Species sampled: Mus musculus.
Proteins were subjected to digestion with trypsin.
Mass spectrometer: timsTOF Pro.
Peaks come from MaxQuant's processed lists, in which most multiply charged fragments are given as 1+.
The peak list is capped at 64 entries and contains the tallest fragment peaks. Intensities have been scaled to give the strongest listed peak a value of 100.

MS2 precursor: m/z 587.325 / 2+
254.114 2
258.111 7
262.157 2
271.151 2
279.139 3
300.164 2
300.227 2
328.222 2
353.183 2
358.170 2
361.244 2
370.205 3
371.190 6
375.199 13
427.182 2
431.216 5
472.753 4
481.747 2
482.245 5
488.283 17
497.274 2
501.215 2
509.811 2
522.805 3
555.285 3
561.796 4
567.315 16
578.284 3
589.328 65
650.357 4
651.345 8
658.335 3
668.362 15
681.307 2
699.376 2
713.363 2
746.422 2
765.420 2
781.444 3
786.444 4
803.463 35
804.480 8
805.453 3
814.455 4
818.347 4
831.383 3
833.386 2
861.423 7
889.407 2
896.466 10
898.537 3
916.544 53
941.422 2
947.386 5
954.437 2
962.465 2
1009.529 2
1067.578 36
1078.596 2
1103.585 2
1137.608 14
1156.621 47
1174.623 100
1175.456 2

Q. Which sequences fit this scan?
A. {"EQIK(hib)TLNNK": "90%"}

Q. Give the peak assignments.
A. 375.199 [y3], 488.283 [y4], 589.328 [y5], 803.463 [y6], 916.544 [y7], 522.805 [y8^2], 258.111 [b2], 371.190 [b3], 358.170 [y3-17], 786.444 [y6-17], 898.537 [y7-18], 353.183 [b3-18], 567.315 [b4-18], 668.362 [b5-18], 781.444 [b6-18], 896.466 [b7-17], 1009.529 [b8-18], 300.227 [internal IK(hib)-28], 328.222 [internal IK(hib)]